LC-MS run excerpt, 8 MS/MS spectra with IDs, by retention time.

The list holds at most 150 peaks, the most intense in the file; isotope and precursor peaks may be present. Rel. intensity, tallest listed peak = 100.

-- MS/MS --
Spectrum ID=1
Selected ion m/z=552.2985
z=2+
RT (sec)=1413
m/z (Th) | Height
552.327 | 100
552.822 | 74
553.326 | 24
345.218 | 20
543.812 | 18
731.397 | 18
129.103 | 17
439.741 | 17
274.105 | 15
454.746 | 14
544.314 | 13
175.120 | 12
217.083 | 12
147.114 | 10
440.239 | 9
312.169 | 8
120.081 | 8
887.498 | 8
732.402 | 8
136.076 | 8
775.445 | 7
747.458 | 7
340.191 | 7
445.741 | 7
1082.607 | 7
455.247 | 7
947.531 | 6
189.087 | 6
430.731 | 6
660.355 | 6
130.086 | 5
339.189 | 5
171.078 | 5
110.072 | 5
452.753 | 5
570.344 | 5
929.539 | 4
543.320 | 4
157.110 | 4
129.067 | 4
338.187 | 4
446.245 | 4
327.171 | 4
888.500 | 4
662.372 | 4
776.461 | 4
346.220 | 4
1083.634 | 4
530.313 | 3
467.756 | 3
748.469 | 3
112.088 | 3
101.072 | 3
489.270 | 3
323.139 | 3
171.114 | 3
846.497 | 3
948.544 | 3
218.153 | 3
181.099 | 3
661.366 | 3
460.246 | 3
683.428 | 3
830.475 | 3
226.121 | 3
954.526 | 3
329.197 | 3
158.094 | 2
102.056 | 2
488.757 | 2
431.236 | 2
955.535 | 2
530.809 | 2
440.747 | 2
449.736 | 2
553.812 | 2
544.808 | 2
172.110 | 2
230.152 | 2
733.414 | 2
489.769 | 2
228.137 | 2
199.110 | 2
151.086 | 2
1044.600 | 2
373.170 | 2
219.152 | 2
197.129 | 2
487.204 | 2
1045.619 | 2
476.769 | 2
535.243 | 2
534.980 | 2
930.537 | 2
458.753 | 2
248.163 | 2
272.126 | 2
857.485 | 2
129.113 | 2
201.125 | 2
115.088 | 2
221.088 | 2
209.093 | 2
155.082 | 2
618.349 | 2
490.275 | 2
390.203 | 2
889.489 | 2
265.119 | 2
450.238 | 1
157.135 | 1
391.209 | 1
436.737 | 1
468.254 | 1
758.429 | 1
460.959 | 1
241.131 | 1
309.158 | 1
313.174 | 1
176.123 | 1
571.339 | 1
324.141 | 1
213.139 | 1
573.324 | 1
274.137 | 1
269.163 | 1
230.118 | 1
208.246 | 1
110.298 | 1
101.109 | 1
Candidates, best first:
  TN(+0.98)GVASLDPTK 90%
Source protein: Protein PET117, mitochondrial (PET117, Q02771); Residues: 53-63; Organism: Saccharomyces cerevisiae; Residues the ladder does not order: T1-N2
Ions assigned:
147.114  y1
248.163  y2
345.218  y3
460.246  y4
573.324  y5
660.355  y6
731.397  y7
830.475  y8
887.498  y9
217.083  b2
274.105  b3
373.170  b4
129.103  y1-H2O
130.086  y1-NH3
230.152  y2-H2O
189.087  a2
228.137  internal-GVA
272.126  internal-N(+0.98)GV
101.109  imm(K)
346.220  y3 isotope
732.402  y7 isotope
888.500  y9 isotope

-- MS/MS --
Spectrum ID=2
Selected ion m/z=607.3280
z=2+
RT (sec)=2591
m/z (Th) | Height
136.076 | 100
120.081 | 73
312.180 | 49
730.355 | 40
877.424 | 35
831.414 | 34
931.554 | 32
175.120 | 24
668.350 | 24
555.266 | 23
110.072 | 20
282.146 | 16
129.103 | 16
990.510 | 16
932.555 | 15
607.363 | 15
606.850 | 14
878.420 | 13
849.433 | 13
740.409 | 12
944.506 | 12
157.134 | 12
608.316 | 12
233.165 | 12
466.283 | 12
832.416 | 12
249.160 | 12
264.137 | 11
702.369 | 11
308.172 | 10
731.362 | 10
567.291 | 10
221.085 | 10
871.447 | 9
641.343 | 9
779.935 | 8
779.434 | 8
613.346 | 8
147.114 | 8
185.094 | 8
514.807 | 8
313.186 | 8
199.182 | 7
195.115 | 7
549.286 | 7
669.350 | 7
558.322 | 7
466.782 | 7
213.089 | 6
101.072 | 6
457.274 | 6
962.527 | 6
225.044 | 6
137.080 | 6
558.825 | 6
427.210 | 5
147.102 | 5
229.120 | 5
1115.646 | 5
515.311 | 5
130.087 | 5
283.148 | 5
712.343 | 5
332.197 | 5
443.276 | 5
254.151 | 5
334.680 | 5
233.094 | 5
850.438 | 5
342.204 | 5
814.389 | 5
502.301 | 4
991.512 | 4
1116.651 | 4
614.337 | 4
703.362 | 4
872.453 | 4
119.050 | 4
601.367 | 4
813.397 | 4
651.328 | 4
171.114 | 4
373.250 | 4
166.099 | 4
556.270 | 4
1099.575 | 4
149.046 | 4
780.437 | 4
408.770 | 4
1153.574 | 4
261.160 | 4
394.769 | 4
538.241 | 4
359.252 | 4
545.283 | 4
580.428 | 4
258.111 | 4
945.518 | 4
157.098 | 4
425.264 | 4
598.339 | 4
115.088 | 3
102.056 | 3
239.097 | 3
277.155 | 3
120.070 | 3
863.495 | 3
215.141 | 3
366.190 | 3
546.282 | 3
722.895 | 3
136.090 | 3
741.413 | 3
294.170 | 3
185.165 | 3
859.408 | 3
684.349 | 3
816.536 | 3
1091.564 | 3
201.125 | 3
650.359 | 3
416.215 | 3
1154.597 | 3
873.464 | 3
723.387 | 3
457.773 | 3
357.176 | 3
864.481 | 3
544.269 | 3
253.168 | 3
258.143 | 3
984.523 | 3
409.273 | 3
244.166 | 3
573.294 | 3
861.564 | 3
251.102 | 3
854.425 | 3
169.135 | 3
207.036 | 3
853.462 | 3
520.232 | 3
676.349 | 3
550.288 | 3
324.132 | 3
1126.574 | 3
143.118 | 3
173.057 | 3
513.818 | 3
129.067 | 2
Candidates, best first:
  LDIMVTDHLR picked at isotope +1 85%
  other 15%
Source protein: Threonine--tRNA ligase, mitochondrial (MST1, P07236); Residues: 274-283; Organism: Saccharomyces cerevisiae; Residues the ladder does not order: T6-D7, H8-L9
Ions assigned:
175.120  y1
425.264  y3
641.343  y5
740.409  y6
871.447  y7
984.523  y8
1099.575  y9
229.120  b2
342.204  b3
723.387  y6-NH3
854.425  y7-NH3
201.125  a2
110.072  imm(H)
741.413  y6 isotope
872.453  y7 isotope
873.464  y7 2nd isotope

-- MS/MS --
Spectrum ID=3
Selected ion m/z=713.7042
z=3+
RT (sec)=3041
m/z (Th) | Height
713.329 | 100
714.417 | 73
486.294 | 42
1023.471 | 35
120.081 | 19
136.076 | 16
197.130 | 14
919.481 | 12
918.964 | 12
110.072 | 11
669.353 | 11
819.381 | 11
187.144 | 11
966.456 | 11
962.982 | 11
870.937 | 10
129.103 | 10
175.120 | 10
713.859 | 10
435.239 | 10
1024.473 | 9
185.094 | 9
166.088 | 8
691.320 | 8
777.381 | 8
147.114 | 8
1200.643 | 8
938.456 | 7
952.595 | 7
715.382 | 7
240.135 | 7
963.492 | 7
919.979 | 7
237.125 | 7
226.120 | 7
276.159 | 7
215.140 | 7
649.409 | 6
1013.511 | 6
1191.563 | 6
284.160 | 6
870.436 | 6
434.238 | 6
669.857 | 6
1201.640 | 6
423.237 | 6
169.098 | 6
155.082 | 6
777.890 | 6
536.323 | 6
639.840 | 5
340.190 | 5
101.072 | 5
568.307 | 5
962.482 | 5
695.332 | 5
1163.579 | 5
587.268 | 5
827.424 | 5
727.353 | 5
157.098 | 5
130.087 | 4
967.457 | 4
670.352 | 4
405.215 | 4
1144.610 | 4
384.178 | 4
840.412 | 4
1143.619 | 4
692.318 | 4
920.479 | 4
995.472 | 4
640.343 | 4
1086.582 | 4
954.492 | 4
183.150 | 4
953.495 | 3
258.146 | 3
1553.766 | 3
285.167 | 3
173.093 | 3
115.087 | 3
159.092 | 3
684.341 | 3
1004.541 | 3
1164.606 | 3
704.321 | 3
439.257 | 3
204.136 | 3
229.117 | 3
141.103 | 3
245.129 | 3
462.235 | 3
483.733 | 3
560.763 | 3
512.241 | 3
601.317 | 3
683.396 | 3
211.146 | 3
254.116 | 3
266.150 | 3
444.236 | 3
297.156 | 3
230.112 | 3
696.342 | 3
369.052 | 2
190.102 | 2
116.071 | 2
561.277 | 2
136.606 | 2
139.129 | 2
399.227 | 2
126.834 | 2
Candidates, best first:
  ITSPSVTDHGGHNWLIFTR picked at isotope +1 99%
Source protein: Cytochrome b termination protein 1 (CBT1, P36038); Residues: 250-268; Organism: Saccharomyces cerevisiae; Residues the ladder does not order: I1-T2, S5-V6, T7-D8, H12-W14, F17-T18
Ions assigned:
175.120  y1
423.237  y3
536.323  y4
649.409  y5
1086.582  y8
1143.619  y9
1200.643  y10
669.353  y11²⁺
1553.766  y13
777.381  y13²⁺
870.436  y15²⁺
918.964  y16²⁺
962.482  y17²⁺
215.140  b2
399.227  b4
938.456  b9
995.472  b10
197.130  b2-H2O
284.160  b3-H2O
187.144  a2
110.072  imm(H)
120.081  imm(F)
159.092  imm(W)
669.857  y11²⁺ isotope
670.352  y11²⁺ 2nd isotope
870.937  y15²⁺ isotope
962.982  y17²⁺ isotope
963.492  y17²⁺ 2nd isotope
1201.640  y10 isotope

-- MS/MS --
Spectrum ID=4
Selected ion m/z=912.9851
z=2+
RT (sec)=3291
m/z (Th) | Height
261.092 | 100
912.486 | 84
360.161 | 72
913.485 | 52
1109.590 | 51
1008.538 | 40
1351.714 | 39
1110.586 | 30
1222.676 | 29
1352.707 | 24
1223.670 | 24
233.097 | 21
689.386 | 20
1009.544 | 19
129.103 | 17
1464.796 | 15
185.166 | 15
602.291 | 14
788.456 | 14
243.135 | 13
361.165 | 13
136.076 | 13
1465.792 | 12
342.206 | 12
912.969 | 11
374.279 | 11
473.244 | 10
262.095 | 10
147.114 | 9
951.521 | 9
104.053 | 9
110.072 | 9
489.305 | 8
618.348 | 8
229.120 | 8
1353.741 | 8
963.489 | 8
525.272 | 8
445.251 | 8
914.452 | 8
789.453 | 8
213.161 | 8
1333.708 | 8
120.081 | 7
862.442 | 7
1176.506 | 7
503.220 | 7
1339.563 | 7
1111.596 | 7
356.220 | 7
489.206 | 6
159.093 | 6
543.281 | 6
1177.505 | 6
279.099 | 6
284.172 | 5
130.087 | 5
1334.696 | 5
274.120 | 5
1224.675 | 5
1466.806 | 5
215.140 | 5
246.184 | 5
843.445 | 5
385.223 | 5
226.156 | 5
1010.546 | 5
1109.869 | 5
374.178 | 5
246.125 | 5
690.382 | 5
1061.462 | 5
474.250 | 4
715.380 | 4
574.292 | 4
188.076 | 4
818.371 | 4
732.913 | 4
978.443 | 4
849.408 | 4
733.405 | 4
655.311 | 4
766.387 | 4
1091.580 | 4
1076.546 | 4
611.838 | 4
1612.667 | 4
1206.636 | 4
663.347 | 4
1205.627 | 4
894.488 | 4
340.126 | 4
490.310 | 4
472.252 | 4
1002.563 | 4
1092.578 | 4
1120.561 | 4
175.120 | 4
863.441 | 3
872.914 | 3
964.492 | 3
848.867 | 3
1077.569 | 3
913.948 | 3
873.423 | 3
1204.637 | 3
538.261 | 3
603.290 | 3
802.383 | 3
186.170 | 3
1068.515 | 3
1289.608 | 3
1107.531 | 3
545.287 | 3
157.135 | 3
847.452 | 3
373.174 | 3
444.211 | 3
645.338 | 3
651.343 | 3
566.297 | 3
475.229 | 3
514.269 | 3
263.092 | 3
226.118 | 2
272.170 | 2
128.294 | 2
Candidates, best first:
  MEVIELTGYVAEDKVK picked at isotope +1 99%
Source protein: Lon protease homolog, mitochondrial (PIM1, P36775); Residues: 763-778; Organism: Saccharomyces cerevisiae; Residues the ladder does not order: M1-E2
Ions assigned:
147.114  y1
246.184  y2
374.279  y3
489.305  y4
618.348  y5
689.386  y6
788.456  y7
951.521  y8
1008.538  y9
1109.590  y10
1222.676  y11
611.838  y11²⁺
1351.714  y12
1464.796  y13
732.913  y13²⁺
261.092  b2
360.161  b3
473.244  b4
602.291  b5
715.380  b6
129.103  y1-H2O
130.087  y1-NH3
1091.580  y10-H2O
1333.708  y12-H2O
233.097  a2
445.251  a4
574.292  a5
912.486  precursor²⁺
185.166  internal-VI-CO
213.161  internal-VI
215.140  internal-LT
229.120  internal-EV
243.135  internal-IE
342.206  internal-EVI
356.220  internal-IEL
373.174  internal-EDK
444.211  internal-AEDK
104.053  imm(M)
136.076  imm(Y)
186.170  internal-VI-CO isotope
262.095  b2 isotope
361.165  b3 isotope
474.250  b4 isotope
490.310  y4 isotope
603.290  b5 isotope
789.453  y7 isotope
1009.544  y9 isotope
1010.546  y9 2nd isotope
1092.578  y10-H2O isotope
1110.586  y10 isotope
1111.596  y10 2nd isotope
1223.670  y11 isotope
1224.675  y11 2nd isotope
1352.707  y12 isotope
1465.792  y13 isotope
1466.806  y13 2nd isotope

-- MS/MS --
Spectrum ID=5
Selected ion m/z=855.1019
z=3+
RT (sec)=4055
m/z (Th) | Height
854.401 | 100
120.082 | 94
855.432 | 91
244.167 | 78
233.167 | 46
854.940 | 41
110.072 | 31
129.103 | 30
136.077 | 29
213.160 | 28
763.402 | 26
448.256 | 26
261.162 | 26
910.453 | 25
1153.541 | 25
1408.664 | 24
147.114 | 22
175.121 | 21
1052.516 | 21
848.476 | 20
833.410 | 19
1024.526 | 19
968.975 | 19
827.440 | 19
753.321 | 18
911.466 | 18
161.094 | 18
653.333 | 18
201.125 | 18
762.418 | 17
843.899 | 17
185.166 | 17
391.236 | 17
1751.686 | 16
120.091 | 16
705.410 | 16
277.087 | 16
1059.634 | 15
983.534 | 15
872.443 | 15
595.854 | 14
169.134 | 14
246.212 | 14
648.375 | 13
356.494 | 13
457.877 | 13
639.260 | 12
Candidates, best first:
  IFNNFKPVVTTM(+15.99)ENFDSLGFPK picked at isotope +2 85%
  other 15%
Source protein: Phenylalanine--tRNA ligase, mitochondrial (MSF1, P08425); Residues: 81-102; Organism: Saccharomyces cerevisiae; Residues the ladder does not order: I1-F2, N3-M12, N14-F15, S17-L18
Ions assigned:
147.114  y1
244.167  y2
391.236  y3
448.256  y4
648.375  y6
763.402  y7
1024.526  y9
1153.541  y10
261.162  b2
129.103  y1-H2O
233.167  a2
201.125  internal-VT
277.087  internal-M(+15.99)E
120.082  imm(F)

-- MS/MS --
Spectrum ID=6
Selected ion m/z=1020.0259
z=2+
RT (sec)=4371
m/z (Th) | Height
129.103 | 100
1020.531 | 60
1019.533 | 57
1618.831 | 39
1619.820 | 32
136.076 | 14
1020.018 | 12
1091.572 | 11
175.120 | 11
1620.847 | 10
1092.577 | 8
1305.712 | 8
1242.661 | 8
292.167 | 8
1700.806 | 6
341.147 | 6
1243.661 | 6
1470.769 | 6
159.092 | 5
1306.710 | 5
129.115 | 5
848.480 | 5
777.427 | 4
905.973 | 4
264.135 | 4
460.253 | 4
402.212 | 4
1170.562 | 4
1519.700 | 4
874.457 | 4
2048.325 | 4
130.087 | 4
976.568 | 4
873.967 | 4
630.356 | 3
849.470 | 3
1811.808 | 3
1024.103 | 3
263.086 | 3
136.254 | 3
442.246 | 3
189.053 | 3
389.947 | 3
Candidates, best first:
  AGYKPSETIGWAFGLGLDR picked at isotope +1 90%
Source protein: Phenylalanine--tRNA ligase, mitochondrial (MSF1, P08425); Residues: 317-335; Organism: Saccharomyces cerevisiae; Residues the ladder does not order: A1-Y3, P5-E7, T8-I9, G10-A12, G14-L15, G16-D18
Ions assigned:
175.120  y1
460.253  y4
630.356  y6
777.427  y7
1091.572  y10
1305.712  y12
1618.831  y15
873.967  y16²⁺
442.246  y4-H2O
402.212  b4-H2O
264.135  a3
1019.533  precursor²⁺
129.115  imm(R)
136.076  imm(Y)
159.092  imm(W)
1092.577  y10 isotope
1306.710  y12 isotope

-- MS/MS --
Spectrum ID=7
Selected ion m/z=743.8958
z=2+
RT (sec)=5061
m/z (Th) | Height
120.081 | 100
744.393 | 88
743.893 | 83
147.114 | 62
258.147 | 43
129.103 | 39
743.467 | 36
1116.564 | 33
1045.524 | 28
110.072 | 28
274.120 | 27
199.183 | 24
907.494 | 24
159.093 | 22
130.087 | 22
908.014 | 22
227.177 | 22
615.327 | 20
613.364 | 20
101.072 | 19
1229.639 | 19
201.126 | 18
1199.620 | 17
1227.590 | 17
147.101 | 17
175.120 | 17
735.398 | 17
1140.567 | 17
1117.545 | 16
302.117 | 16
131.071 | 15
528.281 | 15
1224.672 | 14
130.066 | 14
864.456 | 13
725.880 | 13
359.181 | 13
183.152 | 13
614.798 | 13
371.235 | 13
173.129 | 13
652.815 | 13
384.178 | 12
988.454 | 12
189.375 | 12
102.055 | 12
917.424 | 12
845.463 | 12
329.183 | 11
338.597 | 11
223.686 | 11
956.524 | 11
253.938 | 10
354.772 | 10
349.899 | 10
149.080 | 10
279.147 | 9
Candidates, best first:
  SGLLAAESIFESIK with a sodium ion in place of a proton (+21.982 Da); the site is not settled 90%
Source protein: Probable electron transfer flavoprotein-ubiquinone oxidoreductase, mitochondrial (CIR2, Q08822); Residues: 403-416; Organism: Saccharomyces cerevisiae
Ions assigned:
147.114  y1
1045.524  y9
1116.564  y10
1229.639  y11
615.327  y11²⁺
258.147  b3
371.235  b4
864.456  b9
1140.567  b11
1227.590  b12
129.103  y1-H2O
130.087  y1-NH3
102.055  imm(E)
120.081  imm(F)

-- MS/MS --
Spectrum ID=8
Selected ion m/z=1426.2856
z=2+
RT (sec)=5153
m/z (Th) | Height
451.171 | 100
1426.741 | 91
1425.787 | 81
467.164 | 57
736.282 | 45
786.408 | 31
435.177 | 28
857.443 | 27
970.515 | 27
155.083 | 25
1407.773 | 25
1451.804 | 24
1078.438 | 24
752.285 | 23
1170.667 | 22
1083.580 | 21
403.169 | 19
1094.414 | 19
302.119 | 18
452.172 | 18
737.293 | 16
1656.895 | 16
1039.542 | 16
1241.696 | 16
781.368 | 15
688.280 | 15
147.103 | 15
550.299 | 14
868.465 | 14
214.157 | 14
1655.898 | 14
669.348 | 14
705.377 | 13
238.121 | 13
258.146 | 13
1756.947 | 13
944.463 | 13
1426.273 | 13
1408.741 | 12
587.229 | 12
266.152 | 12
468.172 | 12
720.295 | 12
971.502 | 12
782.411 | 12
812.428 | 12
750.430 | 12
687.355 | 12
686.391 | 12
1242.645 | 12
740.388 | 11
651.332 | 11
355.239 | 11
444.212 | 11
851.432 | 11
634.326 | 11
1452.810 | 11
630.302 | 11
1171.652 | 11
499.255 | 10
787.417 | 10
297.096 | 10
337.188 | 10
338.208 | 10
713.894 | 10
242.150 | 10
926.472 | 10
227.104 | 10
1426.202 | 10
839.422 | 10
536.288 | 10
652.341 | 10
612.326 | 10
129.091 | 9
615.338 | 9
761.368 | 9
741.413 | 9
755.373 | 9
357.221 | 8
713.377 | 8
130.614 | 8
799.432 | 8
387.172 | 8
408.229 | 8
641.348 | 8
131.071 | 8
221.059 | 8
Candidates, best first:
  QIIAGEGAGALLTGFGPTLLGYSIQGAFK picked at isotope +1 90%
Source protein: Mitochondrial phosphate carrier protein (MIR1, P23641); Residues: 62-90; Organism: Saccharomyces cerevisiae; Residues the ladder does not order: Q1-I2, A4-E6, G9-A10, G14-F15, G16-L19, G21-Y22, S23-I24, Q25-K29
Ions assigned:
550.299  y5
750.430  y7
970.515  y9
1083.580  y10
1451.804  y14
1655.898  y16
1756.947  y17
242.150  b2
355.239  b3
612.326  b6
669.348  b7
740.388  b8
868.465  b10
338.208  b3-NH3
851.432  b10-NH3
214.157  a2
1425.787  precursor²⁺
1452.810  y14 isotope
1656.895  y16 isotope

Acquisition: Material from Saccharomyces cerevisiae was analysed. Recorded for this sample: material: mitochondria; genotype: fmp40 deletion; method: Orbitrap Exploris 480, DDA positive mode. Digest: trypsin. Frag. method: HCD.